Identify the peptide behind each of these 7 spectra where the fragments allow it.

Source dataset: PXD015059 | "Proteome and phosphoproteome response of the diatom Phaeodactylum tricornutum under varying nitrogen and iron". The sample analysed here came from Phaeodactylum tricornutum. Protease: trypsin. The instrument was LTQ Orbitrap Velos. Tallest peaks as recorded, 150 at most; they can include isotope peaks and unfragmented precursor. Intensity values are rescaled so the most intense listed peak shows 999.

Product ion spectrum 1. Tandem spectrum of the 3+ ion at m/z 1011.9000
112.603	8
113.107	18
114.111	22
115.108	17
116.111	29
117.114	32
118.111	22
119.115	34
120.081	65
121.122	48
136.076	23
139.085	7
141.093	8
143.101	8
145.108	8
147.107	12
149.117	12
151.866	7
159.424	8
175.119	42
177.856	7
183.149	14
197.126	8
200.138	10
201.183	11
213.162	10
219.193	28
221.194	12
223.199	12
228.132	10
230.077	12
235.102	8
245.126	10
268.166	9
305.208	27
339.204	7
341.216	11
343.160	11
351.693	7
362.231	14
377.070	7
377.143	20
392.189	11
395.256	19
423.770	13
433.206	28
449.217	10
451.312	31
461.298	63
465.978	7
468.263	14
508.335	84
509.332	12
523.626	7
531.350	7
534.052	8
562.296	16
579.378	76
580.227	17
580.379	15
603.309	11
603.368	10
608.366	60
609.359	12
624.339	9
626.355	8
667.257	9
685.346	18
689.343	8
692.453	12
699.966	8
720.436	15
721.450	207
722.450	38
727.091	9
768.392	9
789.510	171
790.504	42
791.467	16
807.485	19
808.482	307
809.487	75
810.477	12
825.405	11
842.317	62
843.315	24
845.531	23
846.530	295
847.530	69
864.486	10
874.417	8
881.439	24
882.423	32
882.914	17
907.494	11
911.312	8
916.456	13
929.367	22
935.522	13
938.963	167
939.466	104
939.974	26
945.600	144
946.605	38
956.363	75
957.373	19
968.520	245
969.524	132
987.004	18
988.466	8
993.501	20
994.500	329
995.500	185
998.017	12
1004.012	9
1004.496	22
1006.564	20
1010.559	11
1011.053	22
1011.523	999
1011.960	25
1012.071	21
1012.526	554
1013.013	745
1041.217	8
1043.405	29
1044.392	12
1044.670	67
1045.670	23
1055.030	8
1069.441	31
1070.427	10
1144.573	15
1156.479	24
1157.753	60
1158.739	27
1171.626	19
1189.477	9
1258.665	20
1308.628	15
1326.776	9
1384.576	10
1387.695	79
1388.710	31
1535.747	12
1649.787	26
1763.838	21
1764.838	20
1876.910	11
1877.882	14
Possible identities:
  (itraq8)-GVFISP(ox)YSSEFDNILVVGPIAGK(itraq8), probability 0.70
  anything else, probability 0.30
Assignments: 113.107 reporter, 114.111 reporter, 115.108 reporter, 116.111 reporter, 117.114 reporter, 118.111 reporter, 119.115 reporter, 121.122 reporter, 136.076 imm(Y), 200.138 int(NI-CO), 228.132 int(NI), 230.077 int(DN), 268.166 int(GPI), 305.208 intact tag, 341.216 int(NIL), 343.160 int(DNI), 362.231 b1, 377.143 int(FDN), 395.256 y5 2+, 423.770 y6 2+, 451.312 y1, 461.298 b2, 508.335 y2, 579.378 y3, 580.379 y3 13C, 608.366 b3, 692.453 y4, 721.450 b4, 722.450 b4 13C, 789.510 y5, 808.482 b5, 809.487 b5 13C, 846.530 y6, 847.530 y6 13C, 945.600 y7, 946.605 y7 13C, 1044.670 y8, 1045.670 y8 13C, 1157.753 y9, 1171.626 b8, 1258.665 b9, 1387.695 b10, 1388.710 b10 13C, 1649.787 b12, 1763.838 b13, 1764.838 b13 13C, 1876.910 b14

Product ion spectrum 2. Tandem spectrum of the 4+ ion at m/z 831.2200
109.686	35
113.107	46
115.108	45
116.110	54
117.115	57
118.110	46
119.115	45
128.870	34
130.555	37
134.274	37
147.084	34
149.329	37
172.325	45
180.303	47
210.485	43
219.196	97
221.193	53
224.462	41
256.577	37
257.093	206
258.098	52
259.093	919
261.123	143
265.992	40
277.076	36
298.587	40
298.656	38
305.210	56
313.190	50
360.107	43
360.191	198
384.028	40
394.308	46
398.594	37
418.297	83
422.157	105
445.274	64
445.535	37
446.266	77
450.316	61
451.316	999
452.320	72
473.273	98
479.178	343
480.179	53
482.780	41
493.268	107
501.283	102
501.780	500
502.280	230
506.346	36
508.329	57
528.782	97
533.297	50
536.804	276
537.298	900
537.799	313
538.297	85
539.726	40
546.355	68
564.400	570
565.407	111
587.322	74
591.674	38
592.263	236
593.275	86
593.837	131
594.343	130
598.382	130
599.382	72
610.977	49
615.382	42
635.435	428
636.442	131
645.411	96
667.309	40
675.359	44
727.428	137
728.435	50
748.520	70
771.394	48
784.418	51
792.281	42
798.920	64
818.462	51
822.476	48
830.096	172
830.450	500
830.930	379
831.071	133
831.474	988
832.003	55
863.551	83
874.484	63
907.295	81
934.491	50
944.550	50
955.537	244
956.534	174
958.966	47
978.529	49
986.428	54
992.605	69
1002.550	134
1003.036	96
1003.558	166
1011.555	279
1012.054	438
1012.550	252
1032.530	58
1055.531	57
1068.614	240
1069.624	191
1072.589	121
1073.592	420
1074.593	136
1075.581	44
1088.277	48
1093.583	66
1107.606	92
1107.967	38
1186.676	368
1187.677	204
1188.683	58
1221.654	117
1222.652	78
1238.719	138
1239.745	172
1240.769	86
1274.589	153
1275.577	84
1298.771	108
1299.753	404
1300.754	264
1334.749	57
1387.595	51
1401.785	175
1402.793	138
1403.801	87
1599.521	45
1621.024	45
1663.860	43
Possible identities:
  (itraq8)-LQVN(deam)NQALIPYVLNTLNDEDLALK(itraq8) isolated at M+1, probability 0.50
  (itraq8)-LQVNN(deam)QALIPYVLNTLNDEDLALK(itraq8) isolated at M+1, probability 0.40
Species: Phaeodactylum tricornutum
Assignments (first sequence): 113.107 reporter, 115.108 reporter, 116.110 reporter, 117.115 reporter, 118.110 reporter, 119.115 reporter, 305.210 intact tag, 360.191 int(PYV), 418.297 b1, 451.316 y1, 452.320 y1 13C, 473.273 int(IPYV), 546.355 b2, 564.400 y2, 565.407 y2 13C, 635.435 y3, 636.442 y3 13C, 645.411 b3, 748.520 y4, 863.551 y5, 874.484 b5, 992.605 y6, 1002.550 b6, 1003.036 y15-NH3 2+, 1003.558 b6 13C, 1011.555 y15 2+, 1012.054 y15 2+ 13C, 1012.550 y15 2+ 13C2, 1073.592 b7, 1074.593 b7 13C, 1107.606 y7, 1186.676 b8, 1187.677 b8 13C, 1188.683 b8 13C2, 1221.654 y8, 1222.652 y8 13C, 1299.753 b9, 1300.754 b9 13C, 1334.749 y9

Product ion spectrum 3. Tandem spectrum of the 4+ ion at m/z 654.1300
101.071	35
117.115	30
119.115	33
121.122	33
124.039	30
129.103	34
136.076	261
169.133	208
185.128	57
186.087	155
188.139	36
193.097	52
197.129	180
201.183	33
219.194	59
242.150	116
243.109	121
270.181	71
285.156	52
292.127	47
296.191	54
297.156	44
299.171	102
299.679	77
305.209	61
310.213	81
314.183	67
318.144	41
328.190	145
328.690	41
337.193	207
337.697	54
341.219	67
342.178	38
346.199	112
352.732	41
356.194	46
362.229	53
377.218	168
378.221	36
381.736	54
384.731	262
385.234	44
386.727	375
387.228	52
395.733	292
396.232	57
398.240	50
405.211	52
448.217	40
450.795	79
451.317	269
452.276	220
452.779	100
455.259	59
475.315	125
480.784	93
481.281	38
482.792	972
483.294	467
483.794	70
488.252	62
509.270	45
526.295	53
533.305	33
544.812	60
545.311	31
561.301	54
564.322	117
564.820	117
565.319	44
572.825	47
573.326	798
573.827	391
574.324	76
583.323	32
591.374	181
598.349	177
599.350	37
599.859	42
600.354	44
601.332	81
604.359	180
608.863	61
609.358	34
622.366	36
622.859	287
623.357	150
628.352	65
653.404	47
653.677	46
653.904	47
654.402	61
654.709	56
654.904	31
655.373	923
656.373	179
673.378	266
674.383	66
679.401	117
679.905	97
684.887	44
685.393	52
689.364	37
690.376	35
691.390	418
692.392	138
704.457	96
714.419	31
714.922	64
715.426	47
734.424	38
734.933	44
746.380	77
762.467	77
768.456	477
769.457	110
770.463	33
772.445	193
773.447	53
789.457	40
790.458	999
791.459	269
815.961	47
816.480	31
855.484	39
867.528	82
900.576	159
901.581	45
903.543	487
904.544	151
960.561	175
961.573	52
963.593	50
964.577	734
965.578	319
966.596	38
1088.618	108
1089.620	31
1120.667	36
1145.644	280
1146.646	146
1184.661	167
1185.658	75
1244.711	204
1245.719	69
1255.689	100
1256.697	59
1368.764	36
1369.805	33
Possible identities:
  (itraq8)-GIESVLGQGVIAGYPVLGM(ox)K(itraq8) isolated at M+1, probability 0.99
Matched intensity: 64%
Species: Phaeodactylum tricornutum
Assignments: 101.071 imm(Q), 117.115 reporter, 119.115 reporter, 121.122 reporter, 136.076 imm(Y), 169.133 int(PV-CO), 185.128 int(IA), 186.087 int(GQ), 197.129 int(PV), 242.150 int(IAG), 243.109 int(GQG), 270.181 int(VLG), 285.156 int(QGV), 292.127 int(AGY), 296.191 y3-CH4SO 2+, 299.171 int(LGQ), 299.679 y2 2+, 305.209 intact tag, 310.213 int(PVL), 318.144 int(GYP), 328.190 y3 2+, 328.690 y3 2+ 13C, 341.219 int(GVIA), 342.178 int(GQGV), 352.732 y4-CH4SO 2+, 356.194 int(LGQG), 362.229 b1, 384.731 y4 2+, 385.234 y4 2+ 13C, 398.240 int(VLGQ), 405.211 int(IAGY), 450.795 y6-CH4SO 2+, 451.317 y1, 475.315 b2, 482.792 y6 2+, 483.294 y6 2+ 13C, 483.794 y6 2+ 13C2, 564.322 y7 2+, 564.820 y7 2+ 13C, 565.319 y7 2+ 13C2, 591.374 y3-CH4SO, 598.349 y2, 599.350 y2 13C, 604.359 b3, 628.352 y9 2+, 673.378 b4-H2O, 674.383 b4-H2O 13C, 684.887 y10 2+, 685.393 y10 2+ 13C, 691.390 b4, 692.392 b4 13C, 704.457 y4-CH4SO, 734.424 y11 2+, 762.467 a5, 768.456 y4, 769.457 y4 13C, 770.463 y4 13C2, 772.445 b5-H2O, 773.447 b5-H2O 13C, 790.458 b5, 791.459 b5 13C, 855.484 y14 2+, 867.528 y5, 900.576 y6-CH4SO, 901.581 y6-CH4SO 13C, 903.543 b6, 904.544 b6 13C, 960.561 b7, 961.573 b7 13C, 964.577 y6, 965.578 y6 13C, 1088.618 b8, 1089.620 b8 13C, 1120.667 y8-CH4SO, 1145.644 b9, 1146.646 b9 13C, 1184.661 y8, 1185.658 y8 13C, 1244.711 b10, 1245.719 b10 13C, 1255.689 y9, 1256.697 y9 13C

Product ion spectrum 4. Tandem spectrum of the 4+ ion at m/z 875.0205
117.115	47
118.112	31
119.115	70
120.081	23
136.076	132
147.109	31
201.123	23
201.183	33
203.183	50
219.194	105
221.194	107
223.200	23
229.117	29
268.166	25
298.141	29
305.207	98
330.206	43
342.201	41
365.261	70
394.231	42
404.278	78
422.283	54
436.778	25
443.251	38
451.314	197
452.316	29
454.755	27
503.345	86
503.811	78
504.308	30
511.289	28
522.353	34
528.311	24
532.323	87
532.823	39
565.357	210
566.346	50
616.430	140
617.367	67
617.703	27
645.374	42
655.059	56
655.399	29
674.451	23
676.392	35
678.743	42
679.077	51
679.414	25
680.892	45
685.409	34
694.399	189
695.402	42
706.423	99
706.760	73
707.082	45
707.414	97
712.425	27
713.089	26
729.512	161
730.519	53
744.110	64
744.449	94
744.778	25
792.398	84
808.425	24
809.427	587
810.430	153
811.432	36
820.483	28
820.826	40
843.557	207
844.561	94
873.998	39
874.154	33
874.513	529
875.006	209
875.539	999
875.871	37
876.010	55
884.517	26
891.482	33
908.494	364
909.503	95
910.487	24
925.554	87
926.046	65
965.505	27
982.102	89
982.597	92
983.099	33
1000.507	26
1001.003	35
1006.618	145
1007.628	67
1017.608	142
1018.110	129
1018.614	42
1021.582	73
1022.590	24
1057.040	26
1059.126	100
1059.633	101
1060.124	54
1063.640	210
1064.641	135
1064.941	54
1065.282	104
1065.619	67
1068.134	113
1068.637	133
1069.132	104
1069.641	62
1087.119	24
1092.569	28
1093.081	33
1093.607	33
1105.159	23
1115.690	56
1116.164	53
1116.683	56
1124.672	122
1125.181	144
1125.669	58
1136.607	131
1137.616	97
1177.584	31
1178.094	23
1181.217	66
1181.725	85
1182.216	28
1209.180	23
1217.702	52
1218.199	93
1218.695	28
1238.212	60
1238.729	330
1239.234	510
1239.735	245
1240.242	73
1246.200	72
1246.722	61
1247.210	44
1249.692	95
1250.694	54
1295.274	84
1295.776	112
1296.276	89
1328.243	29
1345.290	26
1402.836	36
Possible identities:
  (itraq8)-VVLINYGPEAGK(itraq8)LATIIDIVDQ(deam)NK(itraq8), probability 0.95
Matched intensity: 62%
Species: Phaeodactylum tricornutum
Assignments: 117.115 reporter, 118.112 reporter, 119.115 reporter, 136.076 imm(Y), 201.123 int(ID-CO), 229.117 int(ID), 298.141 int(PEA), 342.201 int(IID), 404.278 b1, 443.251 int(TIID), 451.314 y1, 452.316 y1 13C, 454.755 y5 2+, 503.345 b2, 511.289 y6 2+, 565.357 y2, 616.430 b3, 674.451 int(AGK(itraq8)L), 676.392 y3-H2O, 694.399 y3, 695.402 y3 13C, 713.089 y14 3+, 729.512 b4, 730.519 b4 13C, 792.398 y4-NH3, 809.427 y4, 810.430 y4 13C, 811.432 y4 13C2, 843.557 b5, 844.561 b5 13C, 875.006 p 4+, 891.482 y5-NH3, 908.494 y5, 909.503 y5 13C, 925.554 b12 2+, 982.102 b13 2+, 982.597 b13 2+ 13C, 983.099 b13 2+ 13C2, 1006.618 b6, 1007.628 b6 13C, 1017.608 b14 2+, 1018.110 b14 2+ 13C, 1018.614 b14 2+ 13C2, 1021.582 y6, 1022.590 y6 13C, 1059.126 b15-H2O 2+, 1059.633 b15-H2O 2+ 13C, 1063.640 b7, 1064.641 b7 13C, 1068.134 b15 2+, 1068.637 b15 2+ 13C, 1069.132 b15 2+ 13C2, 1069.641 b15 2+ 13C3, 1116.164 b16-NH3 2+, 1124.672 b16 2+, 1125.181 b16 2+ 13C, 1136.607 y7, 1137.616 y7 13C, 1181.217 b17 2+, 1181.725 b17 2+ 13C, 1209.180 y17-NH3 2+, 1217.702 y17 2+, 1218.199 y17 2+ 13C, 1218.695 y17 2+ 13C2, 1238.729 b18 2+, 1239.234 b18 2+ 13C, 1239.735 b18 2+ 13C2, 1240.242 b18 2+ 13C3, 1246.200 y18 2+, 1249.692 y8, 1250.694 y8 13C, 1295.274 b19 2+, 1295.776 b19 2+ 13C, 1296.276 b19 2+ 13C2

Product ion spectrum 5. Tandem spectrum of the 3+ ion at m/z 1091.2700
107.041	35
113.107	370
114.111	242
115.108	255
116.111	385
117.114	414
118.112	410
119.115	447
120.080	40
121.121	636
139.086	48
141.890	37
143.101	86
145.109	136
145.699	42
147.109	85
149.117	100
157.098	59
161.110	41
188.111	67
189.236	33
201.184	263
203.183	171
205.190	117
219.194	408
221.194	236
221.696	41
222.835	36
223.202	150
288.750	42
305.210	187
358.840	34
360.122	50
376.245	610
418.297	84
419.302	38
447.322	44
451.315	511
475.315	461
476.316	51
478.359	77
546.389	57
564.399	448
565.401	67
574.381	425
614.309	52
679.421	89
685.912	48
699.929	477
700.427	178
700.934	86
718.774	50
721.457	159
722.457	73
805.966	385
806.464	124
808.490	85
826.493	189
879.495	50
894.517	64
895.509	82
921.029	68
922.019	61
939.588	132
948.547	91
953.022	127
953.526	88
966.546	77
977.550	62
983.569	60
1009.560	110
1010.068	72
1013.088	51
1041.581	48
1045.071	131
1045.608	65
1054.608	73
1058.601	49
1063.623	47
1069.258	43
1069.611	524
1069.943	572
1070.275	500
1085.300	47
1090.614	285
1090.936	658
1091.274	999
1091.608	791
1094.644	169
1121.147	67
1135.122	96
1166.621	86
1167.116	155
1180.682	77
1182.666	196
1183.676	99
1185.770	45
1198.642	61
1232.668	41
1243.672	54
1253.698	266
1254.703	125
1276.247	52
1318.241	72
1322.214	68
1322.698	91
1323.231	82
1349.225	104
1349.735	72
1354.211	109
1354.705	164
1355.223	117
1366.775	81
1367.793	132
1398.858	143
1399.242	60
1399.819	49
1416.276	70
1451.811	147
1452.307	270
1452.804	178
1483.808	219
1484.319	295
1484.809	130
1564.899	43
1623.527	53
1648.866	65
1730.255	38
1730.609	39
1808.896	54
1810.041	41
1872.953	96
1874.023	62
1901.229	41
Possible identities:
  (itraq8)-AVVFSSAK(itraq8)PDM(ox)FIAGADIFDIK(itraq8) isolated at M+1, probability 0.99
Matched intensity: 69%
Species: Phaeodactylum tricornutum
Assignments: 113.107 reporter, 114.111 reporter, 115.108 reporter, 116.111 reporter, 117.114 reporter, 118.112 reporter, 119.115 reporter, 121.121 reporter, 305.210 intact tag, 360.122 int(PDM(ox)), 376.245 b1, 447.322 a2, 451.315 y1, 475.315 b2, 476.316 b2 13C, 546.389 a3, 564.399 y2, 565.401 y2 13C, 574.381 b3, 679.421 y3, 699.929 b8 2+, 700.427 b8 2+ 13C, 700.934 b8 2+ 13C2, 721.457 b4, 722.457 b4 13C, 805.966 b10 2+, 806.464 b10 2+ 13C, 808.490 b5, 826.493 y4, 879.495 b11 2+, 895.509 b6, 939.588 y5, 948.547 b7-H2O, 953.022 b12 2+, 953.526 b12 2+ 13C, 966.546 b7, 1009.560 b13 2+, 1010.068 b13 2+ 13C, 1045.071 b14 2+, 1054.608 y6, 1069.611 p-CH4SO 3+, 1069.943 p-CH4SO 3+ 13C, 1070.275 p-CH4SO 3+ 13C2, 1090.936 p 3+, 1091.274 p 3+ 13C, 1091.608 p 3+ 13C2, 1166.621 b17 2+, 1167.116 b17 2+ 13C, 1182.666 y8, 1183.676 y8 13C, 1253.698 y9, 1254.703 y9 13C, 1349.225 y19 2+, 1349.735 y19 2+ 13C, 1354.211 b20 2+, 1354.705 b20 2+ 13C, 1366.775 y10, 1398.858 b8, 1872.953 y14

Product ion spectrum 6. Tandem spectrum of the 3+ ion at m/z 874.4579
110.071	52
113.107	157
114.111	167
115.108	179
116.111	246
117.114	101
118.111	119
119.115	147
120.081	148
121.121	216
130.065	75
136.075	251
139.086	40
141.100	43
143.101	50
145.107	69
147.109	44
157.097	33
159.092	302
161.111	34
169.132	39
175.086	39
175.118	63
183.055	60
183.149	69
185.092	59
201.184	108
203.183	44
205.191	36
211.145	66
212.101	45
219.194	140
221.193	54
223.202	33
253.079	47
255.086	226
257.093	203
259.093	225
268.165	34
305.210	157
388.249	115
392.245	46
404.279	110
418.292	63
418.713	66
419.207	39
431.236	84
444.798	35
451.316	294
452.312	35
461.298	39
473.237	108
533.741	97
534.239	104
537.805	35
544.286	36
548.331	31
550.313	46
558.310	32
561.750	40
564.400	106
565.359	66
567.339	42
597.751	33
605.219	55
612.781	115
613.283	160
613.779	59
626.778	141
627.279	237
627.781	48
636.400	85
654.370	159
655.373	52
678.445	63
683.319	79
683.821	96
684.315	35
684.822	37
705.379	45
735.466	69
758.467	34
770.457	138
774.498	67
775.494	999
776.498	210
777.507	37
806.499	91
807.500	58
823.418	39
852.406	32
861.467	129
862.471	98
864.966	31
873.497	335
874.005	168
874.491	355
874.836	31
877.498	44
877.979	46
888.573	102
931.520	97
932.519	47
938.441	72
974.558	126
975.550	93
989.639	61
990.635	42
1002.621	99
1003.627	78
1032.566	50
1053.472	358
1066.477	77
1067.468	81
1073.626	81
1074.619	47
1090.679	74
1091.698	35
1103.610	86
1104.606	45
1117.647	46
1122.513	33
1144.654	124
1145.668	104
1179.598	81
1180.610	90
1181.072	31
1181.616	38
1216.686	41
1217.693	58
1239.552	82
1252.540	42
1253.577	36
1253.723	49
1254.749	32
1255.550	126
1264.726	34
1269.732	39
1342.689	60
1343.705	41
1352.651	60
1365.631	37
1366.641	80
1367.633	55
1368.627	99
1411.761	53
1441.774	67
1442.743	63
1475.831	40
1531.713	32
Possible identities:
  (itraq8)-SGTSWDDW(ox)LYTTLPNLK(itraq8), probability 0.75
  anything else, probability 0.25
Assignments: 113.107 reporter, 114.111 reporter, 115.108 reporter, 116.111 reporter, 117.114 reporter, 118.111 reporter, 119.115 reporter, 121.121 reporter, 136.075 imm(Y), 159.092 imm(W), 305.210 intact tag, 388.249 y4 2+, 392.245 b1, 444.798 y5 2+, 451.316 y1, 550.313 b3, 564.400 y2, 678.445 y3, 758.467 y4-NH3, 775.494 y4, 776.498 y4 13C, 777.507 y4 13C2, 823.418 b5, 888.573 y5, 938.441 b6, 989.639 y6, 990.635 y6 13C, 1053.472 b7, 1073.626 y7-NH3, 1090.679 y7, 1253.723 y8, 1255.550 b8, 1368.627 b9, 1531.713 b10

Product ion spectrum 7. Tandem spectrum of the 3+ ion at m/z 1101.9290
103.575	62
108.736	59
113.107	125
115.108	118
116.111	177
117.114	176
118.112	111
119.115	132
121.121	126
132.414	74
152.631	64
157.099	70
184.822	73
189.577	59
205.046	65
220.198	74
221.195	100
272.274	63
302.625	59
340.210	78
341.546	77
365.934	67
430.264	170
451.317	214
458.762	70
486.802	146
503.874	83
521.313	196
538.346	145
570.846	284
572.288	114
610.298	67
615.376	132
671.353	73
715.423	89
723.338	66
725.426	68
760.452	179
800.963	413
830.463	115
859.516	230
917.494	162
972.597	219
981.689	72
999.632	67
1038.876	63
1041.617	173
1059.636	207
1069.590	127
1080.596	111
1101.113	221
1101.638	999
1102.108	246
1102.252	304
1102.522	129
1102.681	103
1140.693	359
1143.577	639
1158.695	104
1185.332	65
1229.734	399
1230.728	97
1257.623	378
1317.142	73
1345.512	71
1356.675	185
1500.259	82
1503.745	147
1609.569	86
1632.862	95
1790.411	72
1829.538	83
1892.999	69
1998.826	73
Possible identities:
  (itraq8)-VEQVVLSVALSNGAEFVNPESYQ(deam)SK(itraq8), probability 0.98
Matched intensity: 47%
Species: Phaeodactylum tricornutum
Assignments: 113.107 reporter, 115.108 reporter, 116.111 reporter, 117.114 reporter, 118.112 reporter, 119.115 reporter, 121.121 reporter, 451.317 y1, 521.313 y2-NH3, 538.346 y2, 572.288 y7 2+, 760.452 b4, 830.463 y4, 859.516 b5, 917.494 y5, 972.597 b6, 1041.617 b7-H2O, 1059.636 b7, 1140.693 b8-H2O, 1143.577 y7, 1158.695 b8, 1229.734 b9, 1230.728 b9 13C, 1257.623 y8, 1356.675 y9, 1503.745 y10